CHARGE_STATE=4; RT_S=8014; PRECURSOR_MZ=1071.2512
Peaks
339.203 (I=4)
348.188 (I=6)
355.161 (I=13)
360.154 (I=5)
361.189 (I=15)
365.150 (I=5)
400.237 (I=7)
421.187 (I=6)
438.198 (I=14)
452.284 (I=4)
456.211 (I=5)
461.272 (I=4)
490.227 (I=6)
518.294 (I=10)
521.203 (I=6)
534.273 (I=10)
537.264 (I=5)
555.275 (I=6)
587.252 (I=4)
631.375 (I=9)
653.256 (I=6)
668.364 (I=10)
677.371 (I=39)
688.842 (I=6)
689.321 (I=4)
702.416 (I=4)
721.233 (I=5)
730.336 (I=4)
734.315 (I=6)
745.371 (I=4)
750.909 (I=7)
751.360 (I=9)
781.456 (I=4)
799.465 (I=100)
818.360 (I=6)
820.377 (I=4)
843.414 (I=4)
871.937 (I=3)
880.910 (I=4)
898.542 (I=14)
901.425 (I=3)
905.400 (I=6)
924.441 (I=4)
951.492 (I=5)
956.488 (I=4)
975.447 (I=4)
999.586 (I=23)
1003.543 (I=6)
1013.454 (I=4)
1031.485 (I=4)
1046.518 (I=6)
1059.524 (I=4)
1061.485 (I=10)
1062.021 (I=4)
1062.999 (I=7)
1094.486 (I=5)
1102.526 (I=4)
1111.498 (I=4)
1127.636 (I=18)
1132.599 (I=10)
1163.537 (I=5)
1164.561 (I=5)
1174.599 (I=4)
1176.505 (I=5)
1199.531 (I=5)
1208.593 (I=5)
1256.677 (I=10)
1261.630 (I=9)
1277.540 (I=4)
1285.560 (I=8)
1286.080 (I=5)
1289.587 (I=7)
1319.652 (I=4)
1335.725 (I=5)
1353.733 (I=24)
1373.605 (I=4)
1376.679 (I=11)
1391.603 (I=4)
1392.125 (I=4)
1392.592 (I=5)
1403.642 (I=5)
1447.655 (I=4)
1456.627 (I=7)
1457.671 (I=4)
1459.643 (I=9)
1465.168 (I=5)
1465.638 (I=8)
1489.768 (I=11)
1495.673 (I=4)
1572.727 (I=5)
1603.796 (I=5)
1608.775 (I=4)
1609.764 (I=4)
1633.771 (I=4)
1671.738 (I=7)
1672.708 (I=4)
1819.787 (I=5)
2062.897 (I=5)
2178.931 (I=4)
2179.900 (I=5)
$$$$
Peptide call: NFVENFC[Carbamidomethyl]SISGQSLDHLLYDDDPDFPEGATVPALGLSNK [90%]
Chemical formula: C189H281N47O65S
Precursor error: -2.1 ppm
Matched intensity: 52%
Bonds covered: 17 of 38
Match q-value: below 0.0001
Precursor neutral mass: 4280.976 Da
What each peak is:
m/z 339.20: internal-PALG
m/z 348.19: y3
m/z 355.16: internal-PEGA
m/z 360.15: internal-PDF
m/z 361.19: b3
m/z 400.24: y8 2+
m/z 452.28: internal-PALGL
m/z 456.21: internal-PEGAT
m/z 461.27: y4
m/z 490.23: b4
m/z 518.29: y5
m/z 555.28: internal-PEGATV
m/z 587.25: b5-NH3
m/z 631.38: y6
m/z 668.36: y14-H2O 2+
m/z 677.37: y14 2+
m/z 702.42: y7
m/z 734.32: b6-NH3
m/z 750.91: y15 2+
m/z 781.46: y8-H2O
m/z 799.47: y8
m/z 898.54: y9
m/z 999.59: y10
m/z 1031.49: b18 2+
m/z 1102.53: y21-NH3 2+
m/z 1111.50: b9
m/z 1127.64: y12
m/z 1256.68: y13
m/z 1285.56: b22 2+
m/z 1335.73: y14-H2O
m/z 1353.73: y14
m/z 1391.60: b24 2+
m/z 1456.63: b25-NH3 2+
m/z 1633.77: y31-H2O 2+

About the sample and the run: Source organism: Cricetulus griseus. The sample: strain: CHO-K1 (monoclonal antibody producing); material: cells; medium: SFM-II; treatment: 37 °C (no shift). The digesting enzyme was trypsin. MS2 spectra: HCD, acquired on Orbitrap Eclipse.